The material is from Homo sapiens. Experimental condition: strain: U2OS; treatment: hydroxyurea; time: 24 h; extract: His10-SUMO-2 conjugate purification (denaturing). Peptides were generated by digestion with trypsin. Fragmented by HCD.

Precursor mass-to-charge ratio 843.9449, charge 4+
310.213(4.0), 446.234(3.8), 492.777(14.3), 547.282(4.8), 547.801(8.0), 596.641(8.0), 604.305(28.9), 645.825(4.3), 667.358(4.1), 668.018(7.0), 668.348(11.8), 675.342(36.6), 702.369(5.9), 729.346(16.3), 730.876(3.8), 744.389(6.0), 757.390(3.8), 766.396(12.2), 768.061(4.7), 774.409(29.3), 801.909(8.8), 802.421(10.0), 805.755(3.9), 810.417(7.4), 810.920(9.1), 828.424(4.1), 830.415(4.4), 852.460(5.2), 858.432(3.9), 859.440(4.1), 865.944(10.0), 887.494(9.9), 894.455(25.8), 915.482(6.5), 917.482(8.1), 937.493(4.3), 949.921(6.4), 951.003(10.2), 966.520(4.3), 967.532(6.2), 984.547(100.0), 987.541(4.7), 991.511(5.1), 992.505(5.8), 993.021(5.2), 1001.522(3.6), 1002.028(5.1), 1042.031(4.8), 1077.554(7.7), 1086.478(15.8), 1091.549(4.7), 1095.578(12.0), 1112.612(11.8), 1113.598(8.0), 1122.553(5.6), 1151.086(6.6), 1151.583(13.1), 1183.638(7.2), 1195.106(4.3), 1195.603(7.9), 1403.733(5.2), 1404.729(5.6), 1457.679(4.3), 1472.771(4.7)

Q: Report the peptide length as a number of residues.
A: 36 residues long.

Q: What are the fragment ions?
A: 310.21 int. PLV, 446.23 y(5), 492.78 y(11)²⁺, 547.28 y(6), 547.80 y(12)-H2O²⁺, 604.31 y(7), 645.83 b(14)²⁺, 675.34 y(8), 702.37 b(15)²⁺, 757.39 y(9)-NH3, 766.40 b(16)²⁺, 774.41 y(9), 801.91 b(17)²⁺, 865.94 b(18)²⁺, 887.49 y(10), 894.46 b(19)²⁺, 951.00 b(20)²⁺, 984.55 y(11), 1001.52 b(21)²⁺, 1002.03 b(21)²⁺ M+1, 1091.55 b(12), 1112.61 y(12), 1183.64 y(13), 1195.11 b(25)²⁺, 1195.60 b(25)²⁺ M+1, 1403.73 b(15), 1404.73 b(30)-H2O²⁺, 1472.77 y(16)

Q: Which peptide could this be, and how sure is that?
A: APPSSSVTGAHVAQIQAQGITSTAQPLVAGTANGGK - almost certain